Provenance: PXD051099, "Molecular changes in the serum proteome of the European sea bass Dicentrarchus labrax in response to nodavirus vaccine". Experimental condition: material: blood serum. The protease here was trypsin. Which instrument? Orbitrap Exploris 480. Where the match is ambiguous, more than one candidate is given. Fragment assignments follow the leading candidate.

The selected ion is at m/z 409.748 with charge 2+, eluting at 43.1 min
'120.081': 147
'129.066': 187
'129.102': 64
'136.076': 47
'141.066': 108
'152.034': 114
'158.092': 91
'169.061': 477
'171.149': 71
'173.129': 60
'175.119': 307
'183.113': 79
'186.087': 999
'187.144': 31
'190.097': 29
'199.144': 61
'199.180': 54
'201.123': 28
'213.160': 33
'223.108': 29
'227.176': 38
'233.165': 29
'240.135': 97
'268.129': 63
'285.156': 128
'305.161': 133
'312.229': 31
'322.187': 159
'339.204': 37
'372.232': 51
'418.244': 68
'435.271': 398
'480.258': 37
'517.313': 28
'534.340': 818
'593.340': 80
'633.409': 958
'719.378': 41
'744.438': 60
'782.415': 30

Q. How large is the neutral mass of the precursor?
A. 817.481 Da, i.e. (m/z − 1.00728) × 2.

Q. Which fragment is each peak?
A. {"imm F": 120.081, "a2": 158.092, "b2-NH3": 169.061, "internal VV-CO": 171.149, "y1": 175.119, "b2": 186.087, "internal VV": 199.144, "internal VL": 213.160, "b3-NH3": 268.129, "b3": 285.156, "y2-NH3": 305.161, "internal VVL": 312.229, "y2": 322.187, "y3-NH3": 418.244, "y3": 435.271, "y4-NH3": 517.313, "y4": 534.340, "y5": 633.409, "y6-NH3": 744.438}

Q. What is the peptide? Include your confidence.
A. GQVVLFR
Confidence in the match: 98%

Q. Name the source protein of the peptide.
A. VWFA domain-containing protein (zmp:0000001082, A0A8P4G888), residues 429 to 435; it is shared, with other genes numbering 5.